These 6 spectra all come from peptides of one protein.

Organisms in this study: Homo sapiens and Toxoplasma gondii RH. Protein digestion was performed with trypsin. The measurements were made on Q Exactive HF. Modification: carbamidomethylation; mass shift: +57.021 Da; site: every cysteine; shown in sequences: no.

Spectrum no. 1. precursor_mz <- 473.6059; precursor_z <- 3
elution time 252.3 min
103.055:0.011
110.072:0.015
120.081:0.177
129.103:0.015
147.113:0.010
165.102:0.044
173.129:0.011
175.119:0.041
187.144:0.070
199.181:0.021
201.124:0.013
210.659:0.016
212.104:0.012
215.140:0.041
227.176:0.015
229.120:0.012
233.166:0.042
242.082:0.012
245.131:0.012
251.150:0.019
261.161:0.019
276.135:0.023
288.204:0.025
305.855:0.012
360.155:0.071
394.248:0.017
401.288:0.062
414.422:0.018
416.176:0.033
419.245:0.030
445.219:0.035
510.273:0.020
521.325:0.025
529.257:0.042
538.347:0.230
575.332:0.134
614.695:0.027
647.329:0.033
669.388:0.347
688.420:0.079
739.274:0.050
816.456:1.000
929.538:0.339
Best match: FQTLIFMHLIR (prob. 99%)
Fragment assignments: 816.46 (y6); 669.39 (y5); 929.54 (y7); 538.35 (y4); 120.08 (imm F); 360.16 (b3-17); 187.14 (TL-28 internal); 401.29 (y3); 529.26 (IFMH internal); 175.12 (y1); 215.14 (TL internal); 416.18 (FMH internal); 288.20 (y2); 521.33 (y4-17); 276.14 (b2); 199.18 (LI-28 internal); 251.15 (HL internal); 261.16 (y4-17(2+)); 227.18 (LI internal); 110.07 (imm H)

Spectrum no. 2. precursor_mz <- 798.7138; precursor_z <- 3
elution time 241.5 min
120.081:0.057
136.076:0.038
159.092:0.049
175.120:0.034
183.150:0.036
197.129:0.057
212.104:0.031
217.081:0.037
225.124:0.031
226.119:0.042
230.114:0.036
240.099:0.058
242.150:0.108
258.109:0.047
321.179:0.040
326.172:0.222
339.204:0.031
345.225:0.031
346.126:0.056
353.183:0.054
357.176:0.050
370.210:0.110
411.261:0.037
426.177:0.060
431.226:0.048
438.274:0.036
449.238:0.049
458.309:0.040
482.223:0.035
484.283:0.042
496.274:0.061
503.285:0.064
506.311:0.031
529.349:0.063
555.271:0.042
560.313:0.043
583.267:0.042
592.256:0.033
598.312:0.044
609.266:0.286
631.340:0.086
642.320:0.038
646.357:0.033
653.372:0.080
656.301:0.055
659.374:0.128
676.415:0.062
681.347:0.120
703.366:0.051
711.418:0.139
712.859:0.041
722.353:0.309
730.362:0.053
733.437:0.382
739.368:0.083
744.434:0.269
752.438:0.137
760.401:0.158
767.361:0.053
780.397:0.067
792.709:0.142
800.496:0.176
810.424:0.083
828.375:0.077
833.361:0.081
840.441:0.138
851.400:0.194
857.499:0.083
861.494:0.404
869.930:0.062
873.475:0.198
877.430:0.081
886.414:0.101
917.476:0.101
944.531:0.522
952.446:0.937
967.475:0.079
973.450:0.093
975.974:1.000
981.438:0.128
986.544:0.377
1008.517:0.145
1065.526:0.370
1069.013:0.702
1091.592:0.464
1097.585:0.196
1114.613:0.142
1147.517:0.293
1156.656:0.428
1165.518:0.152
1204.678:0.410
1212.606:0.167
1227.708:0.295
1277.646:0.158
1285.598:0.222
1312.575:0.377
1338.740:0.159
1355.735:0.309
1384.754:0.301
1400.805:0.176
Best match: QEWPDRWPSFITEICQSSK (prob. 99%)
Fragment assignments: 975.97 (y16(2+)); 952.45 (y8); 1069.01 (y17(2+)); 1312.58 (b10-17); 1065.53 (y9); 722.35 (y6); 609.27 (y5); 851.40 (y7); 1212.61 (y10); 1165.52 (b9-17); 792.71 (parent-18(3+)); 981.44 (b7-17); 973.45 (b15(2+)); 967.48 (y16-17(2+)); 828.38 (b13-17(2+)); 869.93 (y14(2+)); 426.18 (b3-18); 240.10 (b2-18); 120.08 (imm F); 656.30 (b10-18(2+)); 159.09 (imm W); 449.24 (y4); 431.23 (y4-18); 258.11 (b2); 555.27 (WPDR internal); 583.27 (b9-17(2+)); 321.18 (y3); 230.11 (a2); 225.12 (y4(2+))

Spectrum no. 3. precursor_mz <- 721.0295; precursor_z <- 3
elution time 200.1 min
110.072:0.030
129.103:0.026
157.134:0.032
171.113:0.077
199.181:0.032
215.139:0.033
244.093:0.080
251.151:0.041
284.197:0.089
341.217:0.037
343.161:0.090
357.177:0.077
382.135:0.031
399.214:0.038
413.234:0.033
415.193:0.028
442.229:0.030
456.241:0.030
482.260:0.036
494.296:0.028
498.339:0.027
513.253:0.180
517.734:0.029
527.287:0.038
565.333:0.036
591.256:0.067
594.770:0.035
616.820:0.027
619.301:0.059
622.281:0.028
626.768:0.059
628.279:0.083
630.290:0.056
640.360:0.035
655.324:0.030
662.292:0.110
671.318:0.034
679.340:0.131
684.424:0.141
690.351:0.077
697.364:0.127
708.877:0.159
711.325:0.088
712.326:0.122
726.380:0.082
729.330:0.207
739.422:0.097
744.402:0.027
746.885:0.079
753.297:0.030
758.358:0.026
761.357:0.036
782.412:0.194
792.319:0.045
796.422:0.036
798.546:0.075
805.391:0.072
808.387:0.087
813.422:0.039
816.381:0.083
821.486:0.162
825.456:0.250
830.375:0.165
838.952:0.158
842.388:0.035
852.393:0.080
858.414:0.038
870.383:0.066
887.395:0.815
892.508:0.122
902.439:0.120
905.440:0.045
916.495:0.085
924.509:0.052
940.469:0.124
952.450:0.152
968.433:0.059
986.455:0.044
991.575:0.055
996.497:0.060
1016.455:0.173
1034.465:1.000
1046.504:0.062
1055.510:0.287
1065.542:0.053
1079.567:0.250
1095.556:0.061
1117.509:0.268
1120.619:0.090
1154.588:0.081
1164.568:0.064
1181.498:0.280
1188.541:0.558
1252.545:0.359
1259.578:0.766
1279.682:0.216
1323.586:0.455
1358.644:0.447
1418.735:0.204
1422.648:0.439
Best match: VALLDQVVAAM[+15.9949]FGTTDNHSR (prob. 99%)
Fragment assignments: 1034.47 (y9); 887.40 (y8); 1259.58 (y12-64); 1188.54 (y11-64); 1323.59 (y12); 1358.64 (y13-64); 1422.65 (y13); 1252.55 (y11); 1181.50 (y10); 1117.51 (y10-64); 729.33 (y6); 513.25 (y4); 1016.46 (y9-18); 830.38 (y7); 821.49 (b8-17); 892.51 (b9-17); 662.29 (y12(2+)); 739.42 (b7); 343.16 (DQV internal); 284.20 (b3); 711.33 (y6-18); 628.28 (y5); 816.38 (y15-18(2+)); 244.09 (DQ internal); 171.11 (b2); 357.18 (LDQ internal); 591.26 (y10(2+)); 870.38 (y8-17); 626.77 (y11(2+)); 630.29 (y12-64(2+)); 399.21 (y3); 341.22 (VVAA internal); 761.36 (y14(2+)); 594.77 (y11-64(2+)); 640.36 (b6); 110.07 (imm H); 442.23 (DQVV internal); 517.73 (y9(2+)); 494.30 (b5-18)

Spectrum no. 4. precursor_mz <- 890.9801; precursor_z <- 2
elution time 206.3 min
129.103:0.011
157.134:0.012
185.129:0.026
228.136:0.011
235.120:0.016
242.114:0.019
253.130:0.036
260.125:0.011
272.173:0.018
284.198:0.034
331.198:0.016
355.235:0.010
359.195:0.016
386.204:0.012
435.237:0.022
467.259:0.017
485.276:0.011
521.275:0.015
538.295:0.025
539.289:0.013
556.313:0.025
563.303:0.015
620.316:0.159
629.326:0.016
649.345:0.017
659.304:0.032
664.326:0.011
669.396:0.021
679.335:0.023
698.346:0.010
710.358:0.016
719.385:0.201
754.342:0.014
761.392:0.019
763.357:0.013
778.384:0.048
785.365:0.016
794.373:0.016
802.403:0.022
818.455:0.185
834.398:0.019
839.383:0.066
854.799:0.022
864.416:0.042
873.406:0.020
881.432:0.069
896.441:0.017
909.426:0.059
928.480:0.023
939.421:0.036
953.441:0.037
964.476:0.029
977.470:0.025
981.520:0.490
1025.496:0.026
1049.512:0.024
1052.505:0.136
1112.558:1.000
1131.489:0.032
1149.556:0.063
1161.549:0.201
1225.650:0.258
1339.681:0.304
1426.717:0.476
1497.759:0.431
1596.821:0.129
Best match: AIVASNIMYVVGQYPR (prob. 99%)
Fragment assignments: 1112.56 (y9); 981.52 (y8); 1426.72 (y12); 1497.76 (y13); 1339.68 (y11); 1225.65 (y10); 719.39 (y6); 818.46 (y7); 620.32 (y5); 1596.82 (y14); 284.20 (b3); 185.13 (b2); 538.30 (b6-18); 556.31 (b6); 435.24 (y3); 669.40 (b7); 272.17 (y2); 539.29 (b6-17); 157.13 (a2); 386.20 (ASNI internal); 228.14 (NI internal); 355.24 (b4)

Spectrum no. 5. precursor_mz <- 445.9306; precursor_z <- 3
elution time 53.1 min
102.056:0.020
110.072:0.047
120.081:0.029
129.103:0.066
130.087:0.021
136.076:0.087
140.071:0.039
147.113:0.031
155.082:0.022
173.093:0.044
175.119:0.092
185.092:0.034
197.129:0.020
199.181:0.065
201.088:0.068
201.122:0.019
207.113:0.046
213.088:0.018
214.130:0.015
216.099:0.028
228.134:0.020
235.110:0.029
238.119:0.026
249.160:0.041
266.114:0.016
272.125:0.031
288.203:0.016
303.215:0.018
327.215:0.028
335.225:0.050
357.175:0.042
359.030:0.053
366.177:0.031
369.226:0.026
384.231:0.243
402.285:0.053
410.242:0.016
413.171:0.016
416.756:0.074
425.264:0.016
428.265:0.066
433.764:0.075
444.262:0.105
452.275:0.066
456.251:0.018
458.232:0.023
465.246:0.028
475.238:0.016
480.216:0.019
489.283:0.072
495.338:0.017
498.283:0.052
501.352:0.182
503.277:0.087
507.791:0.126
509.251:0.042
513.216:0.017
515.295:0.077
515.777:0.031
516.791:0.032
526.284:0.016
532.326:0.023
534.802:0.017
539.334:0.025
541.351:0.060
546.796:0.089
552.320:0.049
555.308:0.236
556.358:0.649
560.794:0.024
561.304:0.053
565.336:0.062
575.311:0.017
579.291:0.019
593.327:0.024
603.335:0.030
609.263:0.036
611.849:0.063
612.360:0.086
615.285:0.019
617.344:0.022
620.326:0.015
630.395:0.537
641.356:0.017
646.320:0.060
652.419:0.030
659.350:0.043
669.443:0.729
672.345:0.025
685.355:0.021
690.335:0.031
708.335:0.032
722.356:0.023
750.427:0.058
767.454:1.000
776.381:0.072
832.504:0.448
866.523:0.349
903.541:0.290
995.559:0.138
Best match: LLNEVHEVVKR (prob. 99%)
Fragment assignments: 767.45 (y6); 630.40 (y5); 866.52 (y7); 384.23 (y6(2+)); 555.31 (y9(2+)); 501.35 (y4); 995.56 (y8); 175.12 (y1); 546.80 (y9-17(2+)); 433.76 (y7(2+)); 489.28 (y8-18(2+)); 199.18 (a2); 611.85 (y10(2+)); 750.43 (y6-17); 402.29 (y3); 498.28 (y8(2+)); 110.07 (imm H); 357.18 (LNE internal); 366.18 (EVH internal); 603.34 (y10-17(2+)); 465.25 (VHEV internal); 102.06 (imm E); 228.13 (LN internal); 303.22 (y2)

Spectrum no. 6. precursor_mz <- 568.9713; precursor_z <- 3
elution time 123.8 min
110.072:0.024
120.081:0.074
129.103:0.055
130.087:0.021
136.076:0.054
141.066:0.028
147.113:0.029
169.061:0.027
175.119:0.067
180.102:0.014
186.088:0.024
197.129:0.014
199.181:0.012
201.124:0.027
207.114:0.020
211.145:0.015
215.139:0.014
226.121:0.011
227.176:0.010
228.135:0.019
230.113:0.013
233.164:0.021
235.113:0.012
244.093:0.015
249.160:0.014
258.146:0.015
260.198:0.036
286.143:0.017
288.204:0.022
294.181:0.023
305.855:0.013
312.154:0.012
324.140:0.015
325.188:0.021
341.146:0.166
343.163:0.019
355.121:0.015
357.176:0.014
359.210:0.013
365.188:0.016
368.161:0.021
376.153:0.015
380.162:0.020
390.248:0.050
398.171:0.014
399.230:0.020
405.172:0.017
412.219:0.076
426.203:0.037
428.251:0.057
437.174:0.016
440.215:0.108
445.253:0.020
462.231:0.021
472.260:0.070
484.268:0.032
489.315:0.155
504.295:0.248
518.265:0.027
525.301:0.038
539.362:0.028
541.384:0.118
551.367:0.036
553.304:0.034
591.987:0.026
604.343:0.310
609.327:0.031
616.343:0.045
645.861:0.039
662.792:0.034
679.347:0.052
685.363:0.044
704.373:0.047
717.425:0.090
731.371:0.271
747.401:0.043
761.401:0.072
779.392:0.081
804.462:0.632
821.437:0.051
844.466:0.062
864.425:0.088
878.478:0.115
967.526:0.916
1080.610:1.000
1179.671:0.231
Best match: ANPDQVLYSLDVSKR (prob. 99%)
Fragment assignments: 1080.61 (y9); 967.53 (y8); 804.46 (y7); 604.34 (y5); 1179.67 (y10); 341.15 (PDQ internal); 489.32 (y4); 440.22 (PDQV internal); 717.43 (y6); 175.12 (y1); 136.08 (imm Y); 390.25 (y3); 645.86 (y11-17(2+)); 484.27 (y8(2+)); 169.06 (b2-17); 201.12 (SL internal); 186.09 (b2); 380.16 (b4-18); 343.16 (DQV internal); 228.14 (QV internal); 244.09 (DQ internal); 398.17 (b4)

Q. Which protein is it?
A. Exportin, putative (BN1205_002330, B9QCZ2, Toxoplasma gondii).

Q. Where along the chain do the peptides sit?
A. VALLDQVVAAMFGTTDNHSR (21-40), QEWPDRWPSFITEICQSSK (137-155), LLNEVHEVVKR (394-404), AIVASNIMYVVGQYPR (585-600), ANPDQVLYSLDVSKR (720-734), FQTLIFMHLIR (994-1004).

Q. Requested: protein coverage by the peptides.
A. Residues covered: 92; residues in the protein: 1125; coverage: 8%.